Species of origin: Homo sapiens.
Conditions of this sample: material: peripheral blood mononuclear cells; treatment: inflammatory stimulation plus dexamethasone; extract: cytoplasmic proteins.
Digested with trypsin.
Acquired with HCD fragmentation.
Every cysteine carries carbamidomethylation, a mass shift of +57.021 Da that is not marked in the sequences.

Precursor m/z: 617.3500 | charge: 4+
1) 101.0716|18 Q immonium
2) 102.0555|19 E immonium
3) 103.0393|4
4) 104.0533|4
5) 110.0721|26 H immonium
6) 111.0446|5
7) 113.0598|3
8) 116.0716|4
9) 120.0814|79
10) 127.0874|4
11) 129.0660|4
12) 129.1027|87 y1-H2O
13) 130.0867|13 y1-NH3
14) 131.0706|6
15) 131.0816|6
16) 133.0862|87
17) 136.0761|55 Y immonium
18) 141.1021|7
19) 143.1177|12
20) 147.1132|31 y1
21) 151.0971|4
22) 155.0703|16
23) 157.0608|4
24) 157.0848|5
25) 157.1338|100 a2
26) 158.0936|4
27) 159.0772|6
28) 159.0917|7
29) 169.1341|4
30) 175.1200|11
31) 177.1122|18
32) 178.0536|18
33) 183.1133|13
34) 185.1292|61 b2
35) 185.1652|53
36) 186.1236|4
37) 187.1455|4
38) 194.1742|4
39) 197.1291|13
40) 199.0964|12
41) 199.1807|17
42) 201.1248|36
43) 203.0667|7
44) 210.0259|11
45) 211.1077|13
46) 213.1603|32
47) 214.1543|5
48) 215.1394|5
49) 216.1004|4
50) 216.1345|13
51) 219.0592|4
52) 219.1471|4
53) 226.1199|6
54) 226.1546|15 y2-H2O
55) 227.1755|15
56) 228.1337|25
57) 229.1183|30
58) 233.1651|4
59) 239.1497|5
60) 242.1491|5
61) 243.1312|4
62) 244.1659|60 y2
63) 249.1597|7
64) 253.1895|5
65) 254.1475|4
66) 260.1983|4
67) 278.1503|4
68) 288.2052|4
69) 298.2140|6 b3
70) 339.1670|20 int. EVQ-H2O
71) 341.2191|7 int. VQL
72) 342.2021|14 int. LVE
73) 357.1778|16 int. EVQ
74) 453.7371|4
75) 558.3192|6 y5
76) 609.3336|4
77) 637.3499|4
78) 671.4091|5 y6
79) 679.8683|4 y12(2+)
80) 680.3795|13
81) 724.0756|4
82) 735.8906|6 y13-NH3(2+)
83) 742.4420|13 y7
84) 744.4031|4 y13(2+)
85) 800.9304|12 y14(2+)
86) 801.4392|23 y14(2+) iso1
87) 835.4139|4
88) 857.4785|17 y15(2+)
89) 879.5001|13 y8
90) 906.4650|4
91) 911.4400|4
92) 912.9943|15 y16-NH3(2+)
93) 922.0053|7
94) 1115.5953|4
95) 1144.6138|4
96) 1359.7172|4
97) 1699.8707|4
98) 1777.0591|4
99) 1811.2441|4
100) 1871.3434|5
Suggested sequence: ALLVEVQLLESKTYHALSNLPK
Confidence: highly likely
Elemental formula: C113H188N28O33
Precursor mass error: -7.5 ppm
Share of listed intensity explained: 46%
Protein's organism: Homo sapiens